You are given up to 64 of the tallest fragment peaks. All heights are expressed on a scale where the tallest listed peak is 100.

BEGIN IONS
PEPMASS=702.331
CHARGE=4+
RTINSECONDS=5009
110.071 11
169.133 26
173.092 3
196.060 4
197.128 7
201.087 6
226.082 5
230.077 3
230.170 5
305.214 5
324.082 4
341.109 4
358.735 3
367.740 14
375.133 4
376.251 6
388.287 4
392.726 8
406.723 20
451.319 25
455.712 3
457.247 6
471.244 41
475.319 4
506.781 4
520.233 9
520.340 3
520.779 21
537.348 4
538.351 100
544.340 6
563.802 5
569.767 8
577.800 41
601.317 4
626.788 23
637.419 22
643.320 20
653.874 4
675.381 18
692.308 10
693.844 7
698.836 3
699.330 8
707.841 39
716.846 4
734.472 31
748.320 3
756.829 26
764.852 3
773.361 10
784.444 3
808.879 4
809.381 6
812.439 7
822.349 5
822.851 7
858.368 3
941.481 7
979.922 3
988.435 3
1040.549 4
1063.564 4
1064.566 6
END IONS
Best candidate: (+304.21)-AVS(+79.97)MHEVNMEMAENDPVSK(+304.21), very strong, 99%
Modifications: a TMTpro tag on the N-terminus, phosphorylation on S3 and a TMTpro tag on K19
Calculated monoisotopic mass: 2805.3034 Da
Explained intensity: 85%
Bond coverage: 14 of 18
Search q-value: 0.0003
Order taken from the database: S3-M4, A12-D15
Annotated peaks: Imm-H at 110.071, internal PV-CO at 169.133, internal AE-CO at 173.092, internal PV at 197.128, internal AE at 201.087, internal ND at 230.077, whole tag at 305.214, y4-H2O 2+ at 358.735, y4 2+ at 367.740, internal NME at 375.133, b1 at 376.251, b5-H3PO4 2+ at 406.723, y1 at 451.319, b5 2+ at 455.712, b6-H3PO4 2+ at 471.244, b2 at 475.319, b6 2+ at 520.233, y2-H2O at 520.340, b7-H3PO4 2+ at 520.779, y2 at 538.351, b3-H3PO4 at 544.340, b7 2+ at 569.767, b8-H3PO4 2+ at 577.800, b8 2+ at 626.788, y3 at 637.419, b9-H3PO4 2+ at 643.320, b4-H3PO4 at 675.381, b9 2+ at 692.308, b10-H3PO4 2+ at 707.841, y4 at 734.472, b10-NH3 2+ at 748.320, b10 2+ at 756.829, b4 at 773.361, b12-H3PO4 2+ at 808.879, b12-H3PO4 2+ 13C at 809.381, b5-H3PO4 at 812.439, b11 2+ at 822.349, b11 2+ 13C at 822.851, b6-H3PO4 at 941.481, b7-H3PO4 at 1040.549

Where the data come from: The sample was obtained from Mus musculus. The sample: strain: Collaborative Cross strains (mixed in multiplex); material: heart; treatment: fasted 6 hours; extract: Fe-NTA phosphopeptide enrichment; multiplexed samples: male and female mice of 58 Collaborative Cross strains plus pooled reference. The digest was prepared with trypsin. Precursor fragmentation: HCD.